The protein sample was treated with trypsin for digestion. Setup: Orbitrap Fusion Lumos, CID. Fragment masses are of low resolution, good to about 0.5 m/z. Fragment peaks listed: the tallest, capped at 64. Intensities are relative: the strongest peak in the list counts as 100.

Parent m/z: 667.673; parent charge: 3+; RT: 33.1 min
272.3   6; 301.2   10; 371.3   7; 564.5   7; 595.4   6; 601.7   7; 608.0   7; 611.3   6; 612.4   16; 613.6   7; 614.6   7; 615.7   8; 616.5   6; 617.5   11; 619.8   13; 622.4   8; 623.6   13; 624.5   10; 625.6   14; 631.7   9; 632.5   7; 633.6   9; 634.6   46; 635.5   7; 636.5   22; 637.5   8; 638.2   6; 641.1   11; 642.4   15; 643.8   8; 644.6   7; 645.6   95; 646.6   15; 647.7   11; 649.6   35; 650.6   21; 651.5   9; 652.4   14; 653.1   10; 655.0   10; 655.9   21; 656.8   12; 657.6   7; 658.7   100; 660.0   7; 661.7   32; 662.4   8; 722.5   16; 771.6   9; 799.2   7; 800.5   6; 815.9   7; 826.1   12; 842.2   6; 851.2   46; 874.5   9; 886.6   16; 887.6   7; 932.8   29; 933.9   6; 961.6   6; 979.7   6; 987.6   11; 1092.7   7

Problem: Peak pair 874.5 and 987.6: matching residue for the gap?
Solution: Peak-to-peak difference 113.1; matches leucine or isoleucine (L/I), residue mass 113.1.

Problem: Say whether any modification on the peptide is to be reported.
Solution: No, nothing to report.

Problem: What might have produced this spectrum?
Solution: {"HYTSQQELKDESALVPR": "99%"}

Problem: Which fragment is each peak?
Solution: 272.3 [y2]; 301.2 [b2]; 371.3 [y3]; 564.5 [y10^2+]; 617.5 [b5]; 622.4 [y16^3+]; 625.6 [y6-NH3]; 642.4 [y6]; 661.7 [precursor-H2O^3+]; 771.6 [y7]; 851.2 [y15^2+]; 874.5 [b7]; 886.6 [y8]; 887.6 [y8 M+1]; 932.8 [y16^2+]; 987.6 [b8]

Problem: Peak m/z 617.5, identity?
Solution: m/z 617.5 is identified as b5, representing the first 5 residues (HYTSQ), charge 1+.